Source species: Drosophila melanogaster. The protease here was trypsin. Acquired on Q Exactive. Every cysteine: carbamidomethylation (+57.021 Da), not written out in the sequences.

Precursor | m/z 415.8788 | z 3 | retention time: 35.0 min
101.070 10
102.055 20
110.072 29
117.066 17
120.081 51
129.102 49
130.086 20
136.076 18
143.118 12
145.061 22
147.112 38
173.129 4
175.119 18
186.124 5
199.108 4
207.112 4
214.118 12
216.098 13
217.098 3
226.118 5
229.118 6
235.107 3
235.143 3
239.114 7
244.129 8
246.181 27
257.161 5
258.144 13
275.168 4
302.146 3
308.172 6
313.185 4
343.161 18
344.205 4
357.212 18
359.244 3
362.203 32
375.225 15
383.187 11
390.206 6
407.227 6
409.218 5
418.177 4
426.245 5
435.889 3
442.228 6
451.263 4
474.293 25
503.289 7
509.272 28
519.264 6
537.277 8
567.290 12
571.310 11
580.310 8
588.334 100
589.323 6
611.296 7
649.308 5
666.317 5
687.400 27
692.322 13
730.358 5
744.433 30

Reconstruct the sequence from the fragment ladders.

Neutral mass 1244.615 Da (precursor m/z 415.8788, 3+).

y ions, from the C-terminus, starting at water plus a proton (19.018):
y1 147.112: +128.094 = K
y2 275.168: +128.056 = Q
y3 362.203: +87.035 = S
y4 509.272: +147.069 = F
y5 580.310: +71.038 = A
Beyond the last y ion, up to the whole peptide (MH+): 665.31 = a gap (residues unknown)

b ladder from the N-terminus, baseline proton = 1.007:
b 308.172: +307.165 = a gap (residues unknown)
b 409.218: +101.046 = T
b 537.277: +128.059 = Q
b 666.317: +129.040 = E

Result: (307.165 Da)TQEAFSQK, incomplete where a mass is shown.

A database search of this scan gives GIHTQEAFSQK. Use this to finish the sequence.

307.165 Da is GIH, whose residues add up to 307.164.
Calculated mass 1244.615 Da; observed 1244.615 Da.

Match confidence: 0.99
What each peak is:
imm(Q): 101.070
imm(E): 102.055
imm(H): 110.072
imm(F): 120.081
y1-18: 129.102
y1-17: 130.086
a2: 143.118
y1: 147.112
y2-18: 257.161
y2-17: 258.144
y2: 275.168
b3: 308.172
y3: 362.203
b4: 409.218
y4: 509.272
b5-18: 519.264
b5: 537.277
y5: 580.310
b6: 666.317
y6-17: 692.322